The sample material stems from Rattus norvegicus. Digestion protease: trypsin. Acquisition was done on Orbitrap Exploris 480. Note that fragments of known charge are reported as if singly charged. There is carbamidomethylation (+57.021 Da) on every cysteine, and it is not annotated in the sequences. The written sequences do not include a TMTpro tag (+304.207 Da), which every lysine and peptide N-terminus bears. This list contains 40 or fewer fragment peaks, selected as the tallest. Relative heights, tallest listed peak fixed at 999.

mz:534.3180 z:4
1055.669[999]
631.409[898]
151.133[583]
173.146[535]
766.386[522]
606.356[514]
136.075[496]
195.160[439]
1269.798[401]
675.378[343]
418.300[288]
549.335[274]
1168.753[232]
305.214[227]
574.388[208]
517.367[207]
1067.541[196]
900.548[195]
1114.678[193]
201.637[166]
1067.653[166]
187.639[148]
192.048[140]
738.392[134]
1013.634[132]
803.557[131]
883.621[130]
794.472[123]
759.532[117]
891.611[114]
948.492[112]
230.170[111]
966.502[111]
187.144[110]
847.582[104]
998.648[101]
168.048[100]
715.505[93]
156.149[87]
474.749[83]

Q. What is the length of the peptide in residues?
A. Length: 11 residues.

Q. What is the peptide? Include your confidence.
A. PFGCVTLGDKK 0.99

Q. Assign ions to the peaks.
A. tag ion = 305.21, b2 = 549.34, b3 = 606.36, a4 = 738.39, b4 = 766.39, y2 = 883.62, b6-H2O = 948.49, b6 = 966.50, y3 = 998.65, y4 = 1055.67, y5 = 1168.75, y6 = 1269.80